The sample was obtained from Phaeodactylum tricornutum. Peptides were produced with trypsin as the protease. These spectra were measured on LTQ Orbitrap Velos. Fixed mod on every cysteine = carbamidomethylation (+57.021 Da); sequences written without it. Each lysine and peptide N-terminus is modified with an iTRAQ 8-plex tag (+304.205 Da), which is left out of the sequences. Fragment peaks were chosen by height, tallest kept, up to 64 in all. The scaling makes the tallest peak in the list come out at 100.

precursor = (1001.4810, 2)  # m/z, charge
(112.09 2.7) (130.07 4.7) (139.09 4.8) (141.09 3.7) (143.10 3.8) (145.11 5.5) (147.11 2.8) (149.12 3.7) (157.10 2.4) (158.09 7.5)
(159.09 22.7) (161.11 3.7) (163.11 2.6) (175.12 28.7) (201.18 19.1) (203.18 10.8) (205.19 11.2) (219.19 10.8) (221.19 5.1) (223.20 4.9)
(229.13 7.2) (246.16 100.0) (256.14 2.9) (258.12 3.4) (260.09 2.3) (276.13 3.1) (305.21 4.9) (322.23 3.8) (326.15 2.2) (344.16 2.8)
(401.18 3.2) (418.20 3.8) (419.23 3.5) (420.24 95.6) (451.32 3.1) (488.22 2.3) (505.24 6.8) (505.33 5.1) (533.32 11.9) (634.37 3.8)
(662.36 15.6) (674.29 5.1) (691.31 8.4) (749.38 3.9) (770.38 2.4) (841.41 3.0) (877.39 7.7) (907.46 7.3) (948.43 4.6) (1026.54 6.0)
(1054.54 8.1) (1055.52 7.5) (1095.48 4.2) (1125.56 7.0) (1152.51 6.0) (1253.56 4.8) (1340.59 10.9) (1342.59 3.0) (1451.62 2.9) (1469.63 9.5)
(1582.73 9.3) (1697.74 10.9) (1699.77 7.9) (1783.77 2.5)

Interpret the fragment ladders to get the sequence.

The neutral mass of the precursor (m/z 1001.4810, 2+) is 2000.947 Da.

Stepping through the y ions from the C-terminus, beginning from water plus a proton (19.018):
y1 175.12: +156.10 = R
y2 246.16: +71.04 = A
y4 418.20: +172.04 = a gap consistent with D + G
y5 505.24: +87.04 = S
y6 691.31: +186.07 = W
y7 877.39: +186.08 = W
y8 948.43: +71.04 = A
y9 1095.48: +147.05 = F
y10 1152.51: +57.03 = G
y11 1253.56: +101.05 = T
y12 1340.59: +87.03 = S
y13 1469.63: +129.04 = E
y14 1582.73: +113.10 = L/I
The last y ion falls 419.22 short of MH+, which corresponds to D with the terminal +304.21

Reading the b ions from the N-terminus, with a proton (1.007) as the start:
b1 420.24: +419.23 = D with the terminal +304.21
b2 533.32: +113.08 = L/I
b3 662.36: +129.04 = E
b4 749.38: +87.02 = S
b6 907.46: +158.08 = a gap consistent with A + S, or G + T
b7 1054.54: +147.08 = F
b8 1125.56: +71.02 = A

Sequence with mass gaps: DLESTGFAWWS{172.04}AR. L = Leu or Ile.

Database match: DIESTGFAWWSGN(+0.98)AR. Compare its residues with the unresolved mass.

Gap 172.04 -> GN(+0.98) (172.048)
Peptide mass: 2000.954 Da (calculated).

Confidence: very strong
Fragment matches:
246.16: y(2)
420.24: b(1)
175.12: y(1)
159.09: W immonium
662.36: b(3)
533.32: b(2)
1340.59: y(12)
1469.63: y(13)
1582.73: y(14)
691.31: y(6)
1054.54: b(7)
877.39: y(7)
158.09: y(1)-NH3
907.46: b(6)
229.13: y(2)-NH3
1125.56: b(8)
505.24: y(5)
1152.51: y(10)
505.33: a(2)
674.29: y(6)-NH3
1253.56: y(11)
948.43: y(8)
1095.48: y(9)
749.38: b(4)
418.20: y(4)
634.37: a(3)
258.12: internal AW
401.18: y(4)-NH3
276.13: internal GFA
1451.62: y(13)-H2O
344.16: y(3)-NH3
112.09: R-NH3 immonium
260.09: internal SGN(+0.98)